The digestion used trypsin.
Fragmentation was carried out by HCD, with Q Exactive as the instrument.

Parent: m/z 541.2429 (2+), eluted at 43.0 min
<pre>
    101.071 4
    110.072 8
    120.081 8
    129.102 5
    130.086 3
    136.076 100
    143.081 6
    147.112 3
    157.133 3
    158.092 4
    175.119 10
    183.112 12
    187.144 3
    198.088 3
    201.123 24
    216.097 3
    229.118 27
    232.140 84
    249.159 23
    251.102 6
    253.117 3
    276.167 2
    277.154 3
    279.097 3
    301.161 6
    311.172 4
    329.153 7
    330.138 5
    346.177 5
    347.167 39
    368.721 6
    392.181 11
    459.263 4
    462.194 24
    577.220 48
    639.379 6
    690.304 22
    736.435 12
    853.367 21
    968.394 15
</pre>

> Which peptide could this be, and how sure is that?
{"LDYIDDN[Deamidated]GR": "very strong, 98%"}

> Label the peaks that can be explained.
175.12 -> y1, 232.14 -> y2, 347.17 -> y3, 462.19 -> y4, 577.22 -> y5, 690.30 -> y6, 853.37 -> y7, 968.39 -> y8, 229.12 -> b2, 392.18 -> b3, 158.09 -> y1-NH3, 330.14 -> y3-NH3, 201.12 -> a2, 249.16 -> internal YI-CO, 251.10 -> internal DY-CO, 277.15 -> internal YI, 279.10 -> internal DY, 136.08 -> Imm-Y